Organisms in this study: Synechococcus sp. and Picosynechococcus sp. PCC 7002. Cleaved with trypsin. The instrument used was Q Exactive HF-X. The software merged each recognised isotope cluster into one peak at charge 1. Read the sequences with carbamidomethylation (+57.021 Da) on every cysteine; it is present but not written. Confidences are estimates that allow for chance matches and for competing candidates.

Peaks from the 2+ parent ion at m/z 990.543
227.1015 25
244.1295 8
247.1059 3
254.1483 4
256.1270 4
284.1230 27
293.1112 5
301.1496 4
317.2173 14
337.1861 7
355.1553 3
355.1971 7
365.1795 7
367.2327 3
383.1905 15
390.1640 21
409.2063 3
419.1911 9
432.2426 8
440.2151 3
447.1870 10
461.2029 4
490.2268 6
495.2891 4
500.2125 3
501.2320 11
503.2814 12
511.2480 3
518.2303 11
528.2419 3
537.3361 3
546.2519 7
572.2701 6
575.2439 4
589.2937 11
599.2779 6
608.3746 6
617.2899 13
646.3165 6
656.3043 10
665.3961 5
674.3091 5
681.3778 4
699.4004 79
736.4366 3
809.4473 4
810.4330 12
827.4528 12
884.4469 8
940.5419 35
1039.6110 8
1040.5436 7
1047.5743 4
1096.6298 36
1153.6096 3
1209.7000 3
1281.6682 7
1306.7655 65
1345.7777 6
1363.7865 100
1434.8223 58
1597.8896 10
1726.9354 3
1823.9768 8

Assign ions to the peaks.
317.2173: y_3; 432.2426: y_4; 503.2814: y_5; 699.4004: y_7; 827.4528: y_8; 940.5419: y_9; 1039.6110: y_10; 1096.6298: y_11; 1306.7655: y_13; 1363.7865: y_14; 1434.8223: y_15; 1597.8896: y_16; 1726.9354: y_17; 1823.9768: y_18; 254.1483: b_3; 383.1905: b_4; 546.2519: b_5; 617.2899: b_6; 674.3091: b_7; 884.4469: b_9; 1040.5436: b_11; 1153.6096: b_12; 1281.6682: b_13; 809.4473: y_8-H2O; 810.4330: y_8-NH3; 1345.7777: y_14-H2O; 365.1795: b_4-H2O; 528.2419: b_5-H2O; 599.2779: b_6-H2O; 656.3043: b_7-H2O; 355.1971: a_4; 589.2937: a_6; 646.3165: a_7; 227.1015: internal-PE; 284.1230: internal-GPE; 293.1112: internal-EY; 367.2327: internal-PLGV; 390.1640: internal-PEY; 447.1870: internal-GPEY; 461.2029: internal-PEYA; 608.3746: internal-PLGVLQ

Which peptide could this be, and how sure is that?
VGPEYAGPLGVLQPVADGLK (confident)

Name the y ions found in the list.
y3, y4, y5, y7, y8, y9, y10, y11, y13, y14, y15, y16, y17 and y18.